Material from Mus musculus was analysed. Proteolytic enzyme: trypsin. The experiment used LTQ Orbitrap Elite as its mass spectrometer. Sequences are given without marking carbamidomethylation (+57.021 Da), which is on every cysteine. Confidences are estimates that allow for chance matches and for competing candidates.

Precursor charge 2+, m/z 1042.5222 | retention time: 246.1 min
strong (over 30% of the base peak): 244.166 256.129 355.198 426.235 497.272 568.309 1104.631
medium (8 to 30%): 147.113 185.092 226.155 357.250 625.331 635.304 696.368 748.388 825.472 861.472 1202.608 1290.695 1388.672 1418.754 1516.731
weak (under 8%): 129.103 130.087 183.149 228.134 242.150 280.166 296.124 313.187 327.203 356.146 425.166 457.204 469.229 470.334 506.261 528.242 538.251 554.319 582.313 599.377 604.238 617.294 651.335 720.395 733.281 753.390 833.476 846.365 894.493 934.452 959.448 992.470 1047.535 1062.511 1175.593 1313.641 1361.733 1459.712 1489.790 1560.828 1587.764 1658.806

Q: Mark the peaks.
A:
- 147.113: y(1)
- 244.166: y(2)
- 357.250: y(3)
- 470.334: y(4)
- 599.377: y(5)
- 825.472: y(7)
- 992.470: y(8)
- 1202.608: y(10)
- 1388.672: y(12)
- 1459.712: y(13)
- 1516.731: y(14)
- 1587.764: y(15)
- 1658.806: y(16)
- 185.092: b(2)
- 256.129: b(3)
- 355.198: b(4)
- 426.235: b(5)
- 497.272: b(6)
- 568.309: b(7)
- 625.331: b(8)
- 696.368: b(9)
- 753.390: b(10)
- 129.103: y(1)-H2O
- 130.087: y(1)-NH3
- 226.155: y(2)-H2O
- 894.493: y(8)-H3PO4
- 1104.631: y(10)-H3PO4
- 1313.641: y(11)-H2O
- 1290.695: y(12)-H3PO4
- 1361.733: y(13)-H3PO4
- 1418.754: y(14)-H3PO4
- 1489.790: y(15)-H3PO4
- 1560.828: y(16)-H3PO4
- 228.134: a(3)
- 327.203: a(4)
- 242.150: int(AAV)
- 313.187: int(AAVA)
- 356.146: int(PEE)
- 469.229: int(PEEL)
- 582.313: int(PEELL)
- 604.238: int(PLS(ph)PE)
- 733.281: int(PLS(ph)PEE)

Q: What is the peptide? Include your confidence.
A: (ac)-AAAVAAAGAGEPLS(ph)PEELLPK
Estimated confidence: secure
Lower-ranked matches: -

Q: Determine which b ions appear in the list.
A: b2, b3, b4, b5, b6, b7, b8, b9 and b10.

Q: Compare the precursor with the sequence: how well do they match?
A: Error in ppm: +2.9 (calculated m/z 1042.5192).